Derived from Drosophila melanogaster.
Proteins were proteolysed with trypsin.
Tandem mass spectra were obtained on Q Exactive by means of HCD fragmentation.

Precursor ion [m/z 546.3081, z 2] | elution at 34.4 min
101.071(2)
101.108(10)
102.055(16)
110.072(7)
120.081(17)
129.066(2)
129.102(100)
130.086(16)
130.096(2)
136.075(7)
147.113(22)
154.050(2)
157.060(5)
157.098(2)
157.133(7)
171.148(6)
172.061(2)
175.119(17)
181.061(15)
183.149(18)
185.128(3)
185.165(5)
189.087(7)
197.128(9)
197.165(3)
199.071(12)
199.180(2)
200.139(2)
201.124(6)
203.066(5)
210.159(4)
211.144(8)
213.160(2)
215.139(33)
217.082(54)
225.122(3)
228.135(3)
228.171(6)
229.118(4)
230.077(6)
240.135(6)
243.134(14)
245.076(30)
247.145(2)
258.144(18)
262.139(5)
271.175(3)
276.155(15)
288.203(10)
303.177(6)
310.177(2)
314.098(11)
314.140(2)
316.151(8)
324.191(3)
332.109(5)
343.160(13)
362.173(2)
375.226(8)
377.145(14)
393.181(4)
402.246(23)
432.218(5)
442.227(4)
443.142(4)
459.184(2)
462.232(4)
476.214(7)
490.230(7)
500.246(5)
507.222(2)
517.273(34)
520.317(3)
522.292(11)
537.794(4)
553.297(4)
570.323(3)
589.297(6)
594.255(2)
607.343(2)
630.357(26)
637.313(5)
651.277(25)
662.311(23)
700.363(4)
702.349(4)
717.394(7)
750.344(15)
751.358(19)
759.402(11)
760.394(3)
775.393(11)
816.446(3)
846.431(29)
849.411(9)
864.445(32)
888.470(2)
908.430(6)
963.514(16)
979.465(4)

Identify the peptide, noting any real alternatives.
KVLQM(+15.99)TIDK, confident, 99%

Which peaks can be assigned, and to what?
101.071 [Q immonium], 101.108 [a1], 129.102 [y1-H2O], 130.086 [y1-NH3], 147.113 [y1], 210.159 [b2-H2O], 211.144 [b2-NH3], 228.171 [b2], 262.139 [y2], 375.226 [y3], 537.794 [precursor-NH3++], 700.363 [b6-NH3], 717.394 [b6], 751.358 [y6], 846.431 [y7-H2O], 864.445 [y7], 963.514 [y8]

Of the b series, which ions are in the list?
b2 and b6.

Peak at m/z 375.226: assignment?
Peak at m/z 375.226, assigned y3: the last 3 residues (IDK), charge 1+.

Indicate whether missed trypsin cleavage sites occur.
The peptide has 1, after K1.

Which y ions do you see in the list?
y1, y2, y3, y6, y7 and y8.